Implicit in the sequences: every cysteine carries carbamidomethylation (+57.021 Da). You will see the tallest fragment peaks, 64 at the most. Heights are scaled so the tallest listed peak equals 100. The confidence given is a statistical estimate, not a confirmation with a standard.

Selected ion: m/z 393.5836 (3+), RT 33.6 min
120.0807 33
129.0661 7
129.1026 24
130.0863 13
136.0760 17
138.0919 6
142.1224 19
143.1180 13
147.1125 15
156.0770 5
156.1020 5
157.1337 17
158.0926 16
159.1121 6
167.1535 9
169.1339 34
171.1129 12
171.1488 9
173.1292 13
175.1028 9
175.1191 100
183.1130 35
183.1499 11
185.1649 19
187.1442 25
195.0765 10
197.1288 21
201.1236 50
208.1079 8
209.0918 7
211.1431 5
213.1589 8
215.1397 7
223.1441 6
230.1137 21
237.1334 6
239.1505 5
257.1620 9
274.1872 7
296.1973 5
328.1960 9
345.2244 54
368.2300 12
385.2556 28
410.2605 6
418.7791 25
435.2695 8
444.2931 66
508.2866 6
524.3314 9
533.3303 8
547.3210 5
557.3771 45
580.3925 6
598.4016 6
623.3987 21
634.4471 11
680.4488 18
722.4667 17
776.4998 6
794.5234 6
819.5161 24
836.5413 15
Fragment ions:
y(1) +R 175.1191
y(3) +PL 385.2556
y(7) 836.5413
y(7)^2 418.7791
y(9)^2 +TQ 533.3303
b(2) +IT 215.1397
y(1)-17 158.0926
y(3)-17 368.2300
y(4)-17 524.3314
y(5)-17 623.3987
y(6)-17 722.4667
y(7)-17 819.5161
y(7)-17^2 410.2605
b(2)-18 197.1288
a(2) 187.1442
int PVV 296.1973
Putative peptide: ITQPVVRPLR [0.99]
PTMs: none | Formula: C53H95N17O13 | Calculated mass: 1177.7295 Da | Precursor error: -0.5 ppm | Share of listed intensity explained: 32% | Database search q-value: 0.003 | Protein: Membrane protein (PMI0334, B4EUR6) | Neutral mass: 1177.729 Da | Order not fixed by the main ion series: P4-R7, P8-L9

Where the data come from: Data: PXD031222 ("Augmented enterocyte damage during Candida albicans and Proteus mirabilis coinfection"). Organisms in this study: Candida albicans and Proteus mirabilis HI4320. Conditions of this sample: strain: HI4320; medium: KBM cell culture medium; treatment: none (unconditioned medium); time: 5 h. Proteolysis: trypsin. Recorded on Q Exactive HF.